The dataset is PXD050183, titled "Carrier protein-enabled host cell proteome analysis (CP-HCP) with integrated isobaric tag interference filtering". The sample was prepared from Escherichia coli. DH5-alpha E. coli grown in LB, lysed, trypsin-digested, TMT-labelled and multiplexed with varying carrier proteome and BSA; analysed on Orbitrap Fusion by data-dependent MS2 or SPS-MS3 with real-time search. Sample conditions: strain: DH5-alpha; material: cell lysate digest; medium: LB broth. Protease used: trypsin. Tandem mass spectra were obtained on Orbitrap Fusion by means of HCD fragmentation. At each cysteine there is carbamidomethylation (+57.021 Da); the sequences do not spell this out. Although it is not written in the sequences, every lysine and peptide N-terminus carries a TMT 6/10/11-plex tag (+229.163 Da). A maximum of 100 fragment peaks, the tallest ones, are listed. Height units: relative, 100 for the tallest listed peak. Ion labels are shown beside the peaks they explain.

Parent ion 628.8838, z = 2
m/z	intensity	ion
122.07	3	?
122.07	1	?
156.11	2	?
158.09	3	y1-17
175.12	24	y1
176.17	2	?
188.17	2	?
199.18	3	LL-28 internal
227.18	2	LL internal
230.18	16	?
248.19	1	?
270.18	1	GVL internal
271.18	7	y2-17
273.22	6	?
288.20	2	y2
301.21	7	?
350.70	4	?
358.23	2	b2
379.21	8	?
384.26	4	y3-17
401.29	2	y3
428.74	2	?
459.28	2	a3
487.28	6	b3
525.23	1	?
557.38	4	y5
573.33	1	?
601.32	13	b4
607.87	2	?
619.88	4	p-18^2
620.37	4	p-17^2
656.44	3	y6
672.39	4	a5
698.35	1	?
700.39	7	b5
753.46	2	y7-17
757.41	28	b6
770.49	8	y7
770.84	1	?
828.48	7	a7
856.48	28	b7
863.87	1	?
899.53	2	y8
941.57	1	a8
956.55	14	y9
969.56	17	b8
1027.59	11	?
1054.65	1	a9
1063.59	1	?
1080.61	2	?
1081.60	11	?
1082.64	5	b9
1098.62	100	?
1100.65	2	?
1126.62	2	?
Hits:
1. AGENVGVLLR (confident)
Mods: only the fixed ones; Calculated mass: 1255.7451 Da; Precursor mass error: +6.3 ppm; Matched intensity: 53%; Protein match: Elongation factor Tu (tufA, P0A6N3); Protein positions: 271-280; Species: Escherichia coli; Measured neutral mass: 1255.753 Da